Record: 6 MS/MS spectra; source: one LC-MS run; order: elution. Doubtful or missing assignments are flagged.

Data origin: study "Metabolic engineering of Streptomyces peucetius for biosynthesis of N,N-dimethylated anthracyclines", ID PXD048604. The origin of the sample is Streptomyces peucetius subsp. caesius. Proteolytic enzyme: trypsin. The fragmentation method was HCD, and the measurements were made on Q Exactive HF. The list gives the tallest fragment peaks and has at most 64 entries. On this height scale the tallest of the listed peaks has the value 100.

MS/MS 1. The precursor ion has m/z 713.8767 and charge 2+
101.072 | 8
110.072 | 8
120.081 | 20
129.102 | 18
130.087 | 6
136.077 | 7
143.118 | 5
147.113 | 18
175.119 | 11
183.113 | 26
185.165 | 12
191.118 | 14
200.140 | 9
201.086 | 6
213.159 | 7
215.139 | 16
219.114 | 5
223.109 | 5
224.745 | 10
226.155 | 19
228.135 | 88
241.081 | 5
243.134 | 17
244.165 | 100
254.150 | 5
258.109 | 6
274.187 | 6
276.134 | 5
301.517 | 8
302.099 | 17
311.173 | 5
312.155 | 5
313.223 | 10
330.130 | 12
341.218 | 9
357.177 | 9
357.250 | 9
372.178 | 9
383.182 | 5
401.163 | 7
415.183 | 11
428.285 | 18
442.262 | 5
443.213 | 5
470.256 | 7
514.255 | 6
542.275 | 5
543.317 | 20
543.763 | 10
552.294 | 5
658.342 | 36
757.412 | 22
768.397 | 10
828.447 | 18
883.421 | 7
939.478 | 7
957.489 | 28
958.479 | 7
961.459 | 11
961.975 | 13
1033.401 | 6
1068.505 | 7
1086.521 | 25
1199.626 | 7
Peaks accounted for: y2 (244.165) | b3 (228.135) | y6 (658.342) | y9 (957.489) | y10 (1086.521) | y7 (757.412) | y5 (543.317) | y2-H2O (226.155) | y1 (147.113) | y4 (428.285) | y8 (828.447) | y1-H2O (129.102) | int(LE) (243.134) | int(N[Deamidated]DA) (302.099) | int(LE-CO) (215.139) | int(VL-CO) (185.165) | int(EEA) (330.130) | int(EAVN[Deamidated]) (415.183) | y10 2+ (543.763) | a4 (313.223) | b4 (341.218) | int(LEE) (372.178) | y3 (357.250) | a3 (200.140) | a2 (101.072) | y11 (1199.626) | b5 (470.256) | y9-H2O (939.478) | y10-H2O (1068.505) | int(VL) (213.159) | int(EA) (201.086) | y1-NH3 (130.087) | int(LEEA) (443.213)
Best hit: GAVLEEAVN[Deamidated]DALPK [99%]
Calculated mass: 1425.7351 Da; Cleavages seen: 11 of 13

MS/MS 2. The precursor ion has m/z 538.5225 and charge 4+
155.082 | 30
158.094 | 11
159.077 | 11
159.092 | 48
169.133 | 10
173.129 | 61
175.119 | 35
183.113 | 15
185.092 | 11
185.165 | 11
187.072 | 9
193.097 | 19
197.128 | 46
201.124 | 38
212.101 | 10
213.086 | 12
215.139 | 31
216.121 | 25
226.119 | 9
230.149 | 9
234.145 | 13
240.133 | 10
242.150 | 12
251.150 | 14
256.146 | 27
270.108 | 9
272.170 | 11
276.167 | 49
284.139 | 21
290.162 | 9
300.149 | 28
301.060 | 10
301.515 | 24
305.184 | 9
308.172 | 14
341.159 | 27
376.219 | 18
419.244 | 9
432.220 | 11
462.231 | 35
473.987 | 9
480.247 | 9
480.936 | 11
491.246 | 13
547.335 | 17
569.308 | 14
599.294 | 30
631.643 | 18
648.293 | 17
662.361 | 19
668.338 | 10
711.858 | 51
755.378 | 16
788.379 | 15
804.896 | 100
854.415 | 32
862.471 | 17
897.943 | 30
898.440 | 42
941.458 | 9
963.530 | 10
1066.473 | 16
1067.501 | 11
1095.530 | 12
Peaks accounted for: y14 2+ (804.896) | a2 (173.129) | y13 2+ (711.858) | y2 (276.167) | imm(W) (159.092) | y15 2+ isotope (898.440) | b2 (201.124) | y4 (462.231) | y1 (175.119) | y8 (854.415) | y15 2+ (897.943) | int(GP) (155.082) | y5 (599.294) | y5 2+ (300.149) | int(PW-CO) (256.146) | int(GPW) (341.159) | int(PW) (284.139) | b2-H2O (183.113) | int(PD) (213.086) | int(SP) (185.092) | int(TG) (159.077) | y1-NH3 (158.094) | y12 2+ (668.338) | b3-H2O (240.133) | a3 (230.149) | int(GE) (187.072)
Best hit: VTGPWWSLRPDSPAHGETR as its M+2 isotope [99%]
Calculated mass: 2148.0501 Da; Cleavages seen: 10 of 18

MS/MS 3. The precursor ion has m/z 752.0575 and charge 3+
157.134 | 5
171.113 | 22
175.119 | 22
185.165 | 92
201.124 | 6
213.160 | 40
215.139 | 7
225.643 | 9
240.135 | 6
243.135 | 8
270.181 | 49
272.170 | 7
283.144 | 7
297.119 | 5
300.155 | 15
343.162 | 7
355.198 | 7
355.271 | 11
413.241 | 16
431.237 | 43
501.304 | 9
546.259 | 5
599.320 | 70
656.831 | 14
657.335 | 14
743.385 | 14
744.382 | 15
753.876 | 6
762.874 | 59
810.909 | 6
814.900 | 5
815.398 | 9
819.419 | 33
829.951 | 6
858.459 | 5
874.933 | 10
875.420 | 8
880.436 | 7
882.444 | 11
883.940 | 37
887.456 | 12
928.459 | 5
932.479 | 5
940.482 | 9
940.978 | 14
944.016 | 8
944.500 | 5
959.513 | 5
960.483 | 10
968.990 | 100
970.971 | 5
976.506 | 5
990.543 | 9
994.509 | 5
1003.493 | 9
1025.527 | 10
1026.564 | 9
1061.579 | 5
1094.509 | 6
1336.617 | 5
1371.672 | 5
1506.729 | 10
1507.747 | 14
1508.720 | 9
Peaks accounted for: a2 (185.165) | b3 (270.181) | y3 (431.237) | b2 (213.160) | b14 2+ (819.419) | y1 (175.119) | int(LGLE) (413.241) | int(GLE) (300.155) | y13 2+ (815.398) | b14-NH3 2+ (810.909) | y4 (546.259) | b17 2+ (976.506)
Best hit: VLGLELPDDIREM[Carbamidomethyl]VADQQR [20%]; else VLGLELPDDIRE[Carbamidomethyl]MVADQQR [5%]; else VLGLELPD[Carbamidomethyl]DIREMVADQQR [5%]; else VLGLELPDD[Carbamidomethyl]IREMVADQQR [5%]

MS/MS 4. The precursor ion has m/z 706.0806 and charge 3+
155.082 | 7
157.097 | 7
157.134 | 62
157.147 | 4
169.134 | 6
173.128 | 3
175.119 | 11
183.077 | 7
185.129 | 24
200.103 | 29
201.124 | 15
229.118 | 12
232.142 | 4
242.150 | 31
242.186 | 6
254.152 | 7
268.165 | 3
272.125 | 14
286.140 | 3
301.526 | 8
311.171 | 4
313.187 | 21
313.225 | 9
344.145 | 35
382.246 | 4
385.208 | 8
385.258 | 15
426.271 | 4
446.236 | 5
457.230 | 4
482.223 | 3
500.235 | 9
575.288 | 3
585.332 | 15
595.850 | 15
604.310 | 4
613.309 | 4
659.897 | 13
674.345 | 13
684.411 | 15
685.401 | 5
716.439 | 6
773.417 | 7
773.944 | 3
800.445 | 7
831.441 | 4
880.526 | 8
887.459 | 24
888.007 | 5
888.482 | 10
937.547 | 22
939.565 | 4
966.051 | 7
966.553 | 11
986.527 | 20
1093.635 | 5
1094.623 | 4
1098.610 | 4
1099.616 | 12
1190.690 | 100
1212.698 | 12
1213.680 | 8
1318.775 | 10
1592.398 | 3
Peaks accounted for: y12 (1190.690) | a2 (157.134) | int(DLD) (344.145) | b3 (242.150) | b2 (185.129) | y9 (937.547) | int(DL-CO) (201.124) | y3 (385.258) | y6 (684.411) | y5 (585.332) | y12 2+ (595.850) | int(GVD) (272.125) | y13 2+ (659.897) | int(DL) (229.118) | y1 (175.119) | y19 2+ isotope (966.553) | y13 (1318.775) | int(IGVD) (385.208) | y8 (880.526) | int(PG) (155.082) | y19 2+ (966.051) | int(GV) (157.097) | int(PGV) (254.152) | int(IK) (242.186) | y14 2+ (716.439) | y11 (1093.635) | y17 2+ (888.007) | int(PGVG) (311.171) | int(DLDI) (457.230) | int(KPGV) (382.246) | y15 2+ (773.944)
Best hit: AIGVDLDIKPGVGPVVAEPIR as its M+1 isotope [99%]
Calculated mass: 2114.2099 Da; Cleavages seen: 14 of 20

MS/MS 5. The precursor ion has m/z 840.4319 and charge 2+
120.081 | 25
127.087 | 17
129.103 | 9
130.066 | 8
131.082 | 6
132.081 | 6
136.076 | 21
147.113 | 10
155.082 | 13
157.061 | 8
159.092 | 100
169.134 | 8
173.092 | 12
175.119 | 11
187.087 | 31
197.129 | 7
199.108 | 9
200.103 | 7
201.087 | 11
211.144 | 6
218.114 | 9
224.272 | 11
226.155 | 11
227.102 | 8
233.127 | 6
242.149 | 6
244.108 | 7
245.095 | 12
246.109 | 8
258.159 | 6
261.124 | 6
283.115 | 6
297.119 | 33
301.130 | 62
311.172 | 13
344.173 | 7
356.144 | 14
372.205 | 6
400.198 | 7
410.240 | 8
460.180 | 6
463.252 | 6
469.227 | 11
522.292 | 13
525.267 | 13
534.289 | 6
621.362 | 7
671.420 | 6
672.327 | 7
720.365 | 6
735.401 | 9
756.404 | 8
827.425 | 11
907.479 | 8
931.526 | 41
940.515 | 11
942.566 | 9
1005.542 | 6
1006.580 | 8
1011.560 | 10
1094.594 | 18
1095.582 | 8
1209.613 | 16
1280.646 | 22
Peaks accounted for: imm(W) (159.092) | b3 (301.130) | y8 (931.526) | imm(F) (120.081) | y11 (1280.646) | imm(Y) (136.076) | y9 (1094.594) | y10 (1209.613) | int(PVN) (311.172) | y4 (522.292) | int(PVNVN[Deamidated]) (525.267) | y1 (147.113) | y1-H2O (129.103) | y6 (735.401) | int(PVNV) (410.240) | int(PV-CO) (169.134) | int(PV) (197.129) | int(GW) (244.108) | b4 (400.198) | y5 (621.362) | int(YP-CO) (233.127) | a4 (372.205) | b3-H2O (283.115) | int(YP) (261.124)
Best hit: GGWVADYPVNVN[Deamidated]FIK [85%]
Calculated mass: 1678.8355 Da; Cleavages seen: 9 of 14

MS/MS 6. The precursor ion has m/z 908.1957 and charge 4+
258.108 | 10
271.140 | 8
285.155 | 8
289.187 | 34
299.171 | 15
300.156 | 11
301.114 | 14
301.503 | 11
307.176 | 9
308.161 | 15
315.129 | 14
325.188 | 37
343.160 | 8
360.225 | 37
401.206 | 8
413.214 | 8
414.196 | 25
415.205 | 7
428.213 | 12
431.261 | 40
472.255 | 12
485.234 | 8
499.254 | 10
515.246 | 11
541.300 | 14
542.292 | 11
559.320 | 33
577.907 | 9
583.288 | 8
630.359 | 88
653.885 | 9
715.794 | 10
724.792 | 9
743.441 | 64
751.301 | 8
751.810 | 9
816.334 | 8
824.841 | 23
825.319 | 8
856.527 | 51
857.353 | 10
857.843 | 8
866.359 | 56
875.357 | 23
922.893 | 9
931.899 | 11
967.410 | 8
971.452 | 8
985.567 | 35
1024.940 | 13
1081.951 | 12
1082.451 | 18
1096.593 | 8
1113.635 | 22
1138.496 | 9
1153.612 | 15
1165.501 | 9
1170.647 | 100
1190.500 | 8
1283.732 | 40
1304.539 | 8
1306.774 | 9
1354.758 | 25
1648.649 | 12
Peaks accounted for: y12 (1170.647) | y7 (630.359) | y8 (743.441) | b15-H2O 2+ (866.359) | y9 (856.527) | y13 (1283.732) | y5 (431.261) | b3 (325.188) | y4 (360.225) | y10 (985.567) | y3 (289.187) | y6 (559.320) | y14 (1354.758) | int(LADN) (414.196) | b15 2+ (875.357) | b14 2+ (824.841) | y11 (1113.635) | b19 2+ isotope (1082.451) | b3-NH3 (308.161) | int(NLA) (299.171) | y12-NH3 (1153.612) | int(GQE) (315.129) | int(ADN) (301.114) | b18 2+ (1024.940) | int(IGQE) (428.213) | b19 2+ (1081.951) | b4 (472.255) | b14 (1648.649) | int(LAD) (300.156) | b16 2+ (931.899) | y6-NH3 (542.292) | int(QE) (258.108) | b12-H2O 2+ (715.794) | b16-H2O 2+ (922.893) | b13-NH3 2+ (751.810) | b20 2+ (1138.496) | b3-H2O (307.176) | b12 2+ (724.792) | b21-NH3 2+ (1165.501) | b17 2+ (967.410) | b5-NH3 (583.288) | b13-H2O 2+ (751.301) | int(DNL) (343.160) | int(AQA) (271.140) | int(TLAD) (401.206) | y11-NH3 (1096.593) | int(AAAA) (285.155) | b14-NH3 2+ (816.334) | b8 (971.452) | b10 (1304.539)
Best hit: NPLFQSHM[Oxidation]W[Dioxidation]DGSAETLADNLAIGQELLAQAAAAK [85%]
Calculated mass: 3628.7468 Da; Cleavages seen: 23 of 33